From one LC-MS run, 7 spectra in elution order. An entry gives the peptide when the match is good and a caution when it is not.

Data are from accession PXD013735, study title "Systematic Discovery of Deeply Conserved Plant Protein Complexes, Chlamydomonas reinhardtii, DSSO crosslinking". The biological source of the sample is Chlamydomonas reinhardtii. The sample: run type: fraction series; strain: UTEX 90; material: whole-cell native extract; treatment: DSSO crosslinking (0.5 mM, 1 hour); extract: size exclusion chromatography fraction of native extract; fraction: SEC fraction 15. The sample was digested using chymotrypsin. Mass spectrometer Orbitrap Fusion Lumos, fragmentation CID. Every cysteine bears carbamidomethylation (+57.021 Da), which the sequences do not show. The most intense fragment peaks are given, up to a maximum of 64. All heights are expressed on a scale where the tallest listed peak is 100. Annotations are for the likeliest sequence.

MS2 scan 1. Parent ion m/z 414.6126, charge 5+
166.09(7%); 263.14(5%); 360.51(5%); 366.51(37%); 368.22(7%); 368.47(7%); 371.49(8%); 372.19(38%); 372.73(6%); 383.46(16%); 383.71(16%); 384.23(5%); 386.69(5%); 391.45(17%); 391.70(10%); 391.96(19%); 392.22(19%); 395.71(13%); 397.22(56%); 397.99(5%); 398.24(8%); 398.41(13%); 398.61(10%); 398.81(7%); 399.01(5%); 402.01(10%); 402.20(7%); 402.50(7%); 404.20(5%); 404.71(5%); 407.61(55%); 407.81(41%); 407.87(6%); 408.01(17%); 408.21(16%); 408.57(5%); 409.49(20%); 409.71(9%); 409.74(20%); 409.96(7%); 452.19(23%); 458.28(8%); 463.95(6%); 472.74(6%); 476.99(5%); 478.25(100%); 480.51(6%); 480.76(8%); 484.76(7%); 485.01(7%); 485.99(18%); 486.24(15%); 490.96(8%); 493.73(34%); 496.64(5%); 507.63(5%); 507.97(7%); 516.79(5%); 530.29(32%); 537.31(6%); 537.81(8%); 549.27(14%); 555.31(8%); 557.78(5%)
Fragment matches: none
Proposed sequence: not identified
Measured neutral mass: 2068.027 Da

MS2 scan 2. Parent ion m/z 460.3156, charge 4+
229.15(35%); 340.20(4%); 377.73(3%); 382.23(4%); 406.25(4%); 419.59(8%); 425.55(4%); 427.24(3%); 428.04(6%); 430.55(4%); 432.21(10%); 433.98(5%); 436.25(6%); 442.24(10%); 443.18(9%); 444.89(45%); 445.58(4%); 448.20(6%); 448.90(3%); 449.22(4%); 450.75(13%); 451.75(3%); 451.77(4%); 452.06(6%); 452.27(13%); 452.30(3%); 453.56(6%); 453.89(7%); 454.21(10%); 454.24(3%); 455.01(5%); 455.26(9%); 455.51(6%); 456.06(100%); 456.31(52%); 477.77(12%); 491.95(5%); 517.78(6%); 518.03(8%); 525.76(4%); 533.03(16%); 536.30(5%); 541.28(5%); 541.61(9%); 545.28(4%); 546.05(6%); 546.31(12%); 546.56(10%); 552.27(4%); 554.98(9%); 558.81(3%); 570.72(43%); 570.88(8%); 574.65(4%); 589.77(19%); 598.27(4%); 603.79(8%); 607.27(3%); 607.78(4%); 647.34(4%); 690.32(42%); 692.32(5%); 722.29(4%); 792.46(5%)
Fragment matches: none
Proposed sequence: unidentified
Measured neutral mass: 1837.233 Da

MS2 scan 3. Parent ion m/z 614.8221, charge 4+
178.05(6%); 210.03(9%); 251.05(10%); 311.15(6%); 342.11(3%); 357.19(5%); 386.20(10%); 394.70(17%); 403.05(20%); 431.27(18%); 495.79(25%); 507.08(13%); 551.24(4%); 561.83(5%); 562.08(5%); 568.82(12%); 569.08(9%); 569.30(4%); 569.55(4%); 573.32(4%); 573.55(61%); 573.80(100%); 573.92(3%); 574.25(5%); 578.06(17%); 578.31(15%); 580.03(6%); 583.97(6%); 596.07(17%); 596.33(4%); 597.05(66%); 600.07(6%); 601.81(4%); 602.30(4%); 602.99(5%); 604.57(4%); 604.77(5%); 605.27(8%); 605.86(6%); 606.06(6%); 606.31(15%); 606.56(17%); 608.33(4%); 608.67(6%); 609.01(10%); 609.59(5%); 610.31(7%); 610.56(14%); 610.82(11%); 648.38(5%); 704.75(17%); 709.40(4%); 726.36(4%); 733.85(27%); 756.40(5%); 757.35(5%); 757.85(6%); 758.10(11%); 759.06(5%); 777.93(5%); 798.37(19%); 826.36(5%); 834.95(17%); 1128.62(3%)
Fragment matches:
b6^2+: 394.70
y7^2+: 431.27
y8^2+: 495.79
precursor-17^4+: 610.56
precursor-17^4+ isotope: 610.82
y13^2+: 709.40
b13^2+: 733.85
y14^2+: 777.93
b14^2+: 798.37
y15^2+: 834.95
Proposed sequence: SIRCRDNHGAVAEEALRRAKF
Probability: 90%
Error: -0.9 ppm
Share of listed intensity explained: 21%
Measured neutral mass: 2455.259 Da
Stretches of unproven order: S1-D6, G9-E13, A15-F21

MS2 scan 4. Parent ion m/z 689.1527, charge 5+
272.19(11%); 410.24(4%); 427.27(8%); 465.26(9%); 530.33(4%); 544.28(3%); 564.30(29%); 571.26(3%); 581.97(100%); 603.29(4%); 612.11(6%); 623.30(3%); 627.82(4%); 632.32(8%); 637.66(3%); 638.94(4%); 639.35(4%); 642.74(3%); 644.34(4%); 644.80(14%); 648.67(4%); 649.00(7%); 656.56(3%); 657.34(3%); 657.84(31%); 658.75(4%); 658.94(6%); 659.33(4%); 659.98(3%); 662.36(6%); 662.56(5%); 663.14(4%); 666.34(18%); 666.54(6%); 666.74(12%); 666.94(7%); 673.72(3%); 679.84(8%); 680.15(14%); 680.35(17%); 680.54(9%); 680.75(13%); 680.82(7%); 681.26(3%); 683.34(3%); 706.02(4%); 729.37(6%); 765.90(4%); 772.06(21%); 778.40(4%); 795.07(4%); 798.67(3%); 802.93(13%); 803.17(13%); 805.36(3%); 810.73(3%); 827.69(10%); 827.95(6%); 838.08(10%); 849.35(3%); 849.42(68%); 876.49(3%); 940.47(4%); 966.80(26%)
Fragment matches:
y4^2+: 272.19
y8^2+: 465.26
b11^2+: 564.30
y17^3+: 581.97
b21^3+: 637.66
y12^2+: 644.34
y23^3+: 729.37
y15^2+: 765.90
y25^3+: 772.06
b27^3+: 795.07
b28^3+: 838.08
b19^2+: 849.42
b32^3+: 966.80
Proposed sequence: TVRRAAATNADGAAGAGADGRSGVSAAEAEADRRVL via the M+1 peak
Probability: 60%
Measured neutral mass: 3440.727 Da (M+1 peak)

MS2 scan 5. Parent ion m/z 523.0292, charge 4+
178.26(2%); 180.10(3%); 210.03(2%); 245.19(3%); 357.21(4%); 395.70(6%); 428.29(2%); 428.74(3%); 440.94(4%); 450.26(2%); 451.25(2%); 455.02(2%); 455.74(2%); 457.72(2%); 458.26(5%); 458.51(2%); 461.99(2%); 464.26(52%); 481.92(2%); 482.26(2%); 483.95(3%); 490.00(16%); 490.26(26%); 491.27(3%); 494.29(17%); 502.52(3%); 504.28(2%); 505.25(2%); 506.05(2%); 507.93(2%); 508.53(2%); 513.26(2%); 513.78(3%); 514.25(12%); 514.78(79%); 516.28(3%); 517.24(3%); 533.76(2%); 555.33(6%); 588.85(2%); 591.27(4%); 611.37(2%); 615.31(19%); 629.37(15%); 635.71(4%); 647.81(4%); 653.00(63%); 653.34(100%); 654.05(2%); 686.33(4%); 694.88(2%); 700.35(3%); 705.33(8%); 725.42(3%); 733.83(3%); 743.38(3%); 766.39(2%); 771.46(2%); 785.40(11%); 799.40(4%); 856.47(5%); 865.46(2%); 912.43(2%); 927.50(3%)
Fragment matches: none
Proposed sequence: not identified
Measured neutral mass: 2088.088 Da

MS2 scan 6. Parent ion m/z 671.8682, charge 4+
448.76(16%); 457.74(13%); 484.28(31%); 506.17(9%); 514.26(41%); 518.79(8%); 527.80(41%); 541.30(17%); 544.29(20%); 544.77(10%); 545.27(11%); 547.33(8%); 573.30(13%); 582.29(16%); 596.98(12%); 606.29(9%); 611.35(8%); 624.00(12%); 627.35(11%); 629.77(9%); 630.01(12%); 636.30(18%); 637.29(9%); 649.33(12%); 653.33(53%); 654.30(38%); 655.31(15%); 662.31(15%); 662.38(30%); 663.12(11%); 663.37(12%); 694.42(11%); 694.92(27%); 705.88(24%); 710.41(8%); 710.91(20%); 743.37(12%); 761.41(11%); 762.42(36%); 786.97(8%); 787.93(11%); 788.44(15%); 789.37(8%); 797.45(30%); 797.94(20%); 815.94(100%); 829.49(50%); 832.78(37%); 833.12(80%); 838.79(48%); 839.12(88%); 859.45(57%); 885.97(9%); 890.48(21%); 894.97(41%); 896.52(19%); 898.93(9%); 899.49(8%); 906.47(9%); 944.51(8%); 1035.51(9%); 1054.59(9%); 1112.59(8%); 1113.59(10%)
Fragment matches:
b10^2+: 448.76
b11^2+: 484.28
b12-18^2+: 518.79
b12^2+: 527.80
y15^3+: 544.29
y16^3+: 573.30
y17^3+: 596.98
y5: 606.29
b9: 797.45
y15^2+: 815.94
y25^3+: 838.79
y25^3+ isotope: 839.12
y16^2+: 859.45
y17-18^2+: 885.97
y17^2+: 894.97
b10: 896.52
y18^2+: 944.51
b12: 1054.59
b23^2+: 1113.59
Proposed sequence: AVGGSKPTVVASPDGMIGVKKVM[Oxidation]NVNL
Probability: 55%
Competing matches: AVGGSKPTVVASPDGM[Oxidation]IGVKKVMNVNL - 35%
Same sequence; the site is what is uncertain.
Measured neutral mass: 2683.444 Da

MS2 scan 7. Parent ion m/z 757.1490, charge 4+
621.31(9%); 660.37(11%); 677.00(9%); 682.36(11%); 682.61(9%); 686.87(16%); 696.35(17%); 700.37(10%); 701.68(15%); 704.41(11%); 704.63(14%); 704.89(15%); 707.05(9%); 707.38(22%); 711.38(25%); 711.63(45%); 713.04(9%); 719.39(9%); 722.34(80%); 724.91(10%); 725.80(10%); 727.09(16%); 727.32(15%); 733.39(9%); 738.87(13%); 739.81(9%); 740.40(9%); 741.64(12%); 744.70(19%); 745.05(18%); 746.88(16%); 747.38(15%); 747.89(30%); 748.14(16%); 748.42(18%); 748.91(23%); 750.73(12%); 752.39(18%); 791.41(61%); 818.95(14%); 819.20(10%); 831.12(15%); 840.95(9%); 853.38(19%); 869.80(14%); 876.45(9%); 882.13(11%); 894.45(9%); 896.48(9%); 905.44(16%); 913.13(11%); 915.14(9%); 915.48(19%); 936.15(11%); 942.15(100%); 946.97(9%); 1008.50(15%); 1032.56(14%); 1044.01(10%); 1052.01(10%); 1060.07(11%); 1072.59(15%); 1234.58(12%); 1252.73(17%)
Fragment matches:
y20^3+: 707.05
y20^3+ isotope: 707.38
y14^2+: 719.39
precursor-17^4+: 752.39
b23^3+: 791.41
y24^3+: 831.12
b26^3+: 882.13
b9: 905.44
y26^3+: 913.13
b27^3+: 915.14
b27^3+ isotope: 915.48
y27^3+: 942.15
y20^2+: 1060.07
Proposed sequence: AKSMDTSLAPDKVELATISRDAASGKVVY via the M+2 peak
Probability: 65%
Measured neutral mass: 3024.567 Da (M+2 peak)